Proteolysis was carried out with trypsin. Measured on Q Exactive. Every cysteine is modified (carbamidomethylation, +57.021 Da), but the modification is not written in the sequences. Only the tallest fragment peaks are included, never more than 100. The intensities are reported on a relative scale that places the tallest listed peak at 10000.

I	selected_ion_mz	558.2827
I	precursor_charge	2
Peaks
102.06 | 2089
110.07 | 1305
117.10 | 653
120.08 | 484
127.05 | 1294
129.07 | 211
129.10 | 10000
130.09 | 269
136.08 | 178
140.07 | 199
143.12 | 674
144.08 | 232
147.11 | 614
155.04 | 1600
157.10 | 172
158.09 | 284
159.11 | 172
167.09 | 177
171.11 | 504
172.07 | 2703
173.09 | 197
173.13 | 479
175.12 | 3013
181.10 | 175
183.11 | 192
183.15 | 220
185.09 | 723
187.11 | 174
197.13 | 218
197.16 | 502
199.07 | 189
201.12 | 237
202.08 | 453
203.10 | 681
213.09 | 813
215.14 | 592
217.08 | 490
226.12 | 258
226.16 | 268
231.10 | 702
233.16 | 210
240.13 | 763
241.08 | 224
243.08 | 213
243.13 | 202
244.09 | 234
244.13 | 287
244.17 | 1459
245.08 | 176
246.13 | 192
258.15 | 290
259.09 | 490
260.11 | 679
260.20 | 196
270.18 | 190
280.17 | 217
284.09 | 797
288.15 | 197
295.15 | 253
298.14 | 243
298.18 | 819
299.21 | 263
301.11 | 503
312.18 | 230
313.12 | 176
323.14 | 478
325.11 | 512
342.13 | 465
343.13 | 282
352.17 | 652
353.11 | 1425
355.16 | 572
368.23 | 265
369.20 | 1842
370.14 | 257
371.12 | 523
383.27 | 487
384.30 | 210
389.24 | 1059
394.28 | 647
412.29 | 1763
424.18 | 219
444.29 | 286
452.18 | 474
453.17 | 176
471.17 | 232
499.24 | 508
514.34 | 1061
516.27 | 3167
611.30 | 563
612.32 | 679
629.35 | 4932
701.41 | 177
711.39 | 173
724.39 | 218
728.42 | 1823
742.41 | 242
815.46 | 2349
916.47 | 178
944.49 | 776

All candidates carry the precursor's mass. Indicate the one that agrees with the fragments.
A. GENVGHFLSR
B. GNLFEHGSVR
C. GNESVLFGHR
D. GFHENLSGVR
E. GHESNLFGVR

Option C. b and y ions matched to peaks: 3 for A, 3 for B, 10 for C, 1 for D and 1 for E.

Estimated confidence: very high
Fragment annotation: y1+ +R 175.12; y2+ +H 312.18; y3+ +G 369.20; y4+ +F 516.27; y5+ +L 629.35; y6+ +V 728.42; y7+ +S 815.46; y8+ +E 944.49; b2+ +GN 172.07; b3+ +E 301.11; y1-NH3+ 158.09; y2-NH3+ 295.15; y3-NH3+ 352.17; y4-NH3+ 499.24; y5-NH3+ 612.32; y6-NH3+ 711.39; b2-NH3+ 155.04; b3-NH3+ 284.09; b4-H2O+ 370.14; b4-NH3+ 371.12; a2+ 144.08; imm(E) 102.06; imm(H) 110.07; imm(F) 120.08